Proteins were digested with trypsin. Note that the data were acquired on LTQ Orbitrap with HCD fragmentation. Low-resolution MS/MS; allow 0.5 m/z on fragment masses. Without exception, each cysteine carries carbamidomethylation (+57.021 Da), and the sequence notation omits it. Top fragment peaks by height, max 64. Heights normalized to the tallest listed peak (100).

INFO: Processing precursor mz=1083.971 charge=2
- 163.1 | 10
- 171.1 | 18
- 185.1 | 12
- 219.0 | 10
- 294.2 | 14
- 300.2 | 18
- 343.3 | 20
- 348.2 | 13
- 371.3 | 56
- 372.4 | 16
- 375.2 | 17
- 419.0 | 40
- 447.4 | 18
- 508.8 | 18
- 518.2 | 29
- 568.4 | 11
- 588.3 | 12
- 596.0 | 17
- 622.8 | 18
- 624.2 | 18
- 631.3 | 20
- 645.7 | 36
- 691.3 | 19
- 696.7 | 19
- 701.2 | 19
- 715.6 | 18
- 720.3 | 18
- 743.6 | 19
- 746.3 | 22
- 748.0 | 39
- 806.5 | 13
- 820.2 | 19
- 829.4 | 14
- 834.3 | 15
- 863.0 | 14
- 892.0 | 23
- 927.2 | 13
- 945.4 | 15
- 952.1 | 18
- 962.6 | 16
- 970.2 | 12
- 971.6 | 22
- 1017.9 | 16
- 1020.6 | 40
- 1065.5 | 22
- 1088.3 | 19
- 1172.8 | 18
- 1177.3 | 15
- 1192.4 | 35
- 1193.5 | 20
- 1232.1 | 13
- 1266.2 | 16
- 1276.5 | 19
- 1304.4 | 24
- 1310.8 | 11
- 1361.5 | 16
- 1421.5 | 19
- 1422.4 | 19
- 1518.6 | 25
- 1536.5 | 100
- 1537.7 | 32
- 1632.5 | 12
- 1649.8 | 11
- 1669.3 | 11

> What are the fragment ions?
171.1 -> b2+, 300.2 -> b3+, 371.3 -> b4+, 372.4 -> b4+ isotope, 518.2 -> b5+, 568.4 -> y9++, 631.3 -> b6+, 691.3 -> y5+, 746.3 -> b7+, 820.2 -> y6+, 829.4 -> b8-H2O+, 1020.6 -> y8+, 1192.4 -> y10+, 1193.5 -> y10+ isotope, 1276.5 -> b12+, 1421.5 -> y12+, 1422.4 -> y12+ isotope, 1518.6 -> y13-H2O+, 1536.5 -> y13+, 1537.7 -> y13+ isotope, 1649.8 -> y14+

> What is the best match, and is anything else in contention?
AVEAFIDTQGDEAEEEERE - 99%

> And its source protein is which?
Major vault protein (mvp, Q6P3L0), residues 340 to 358.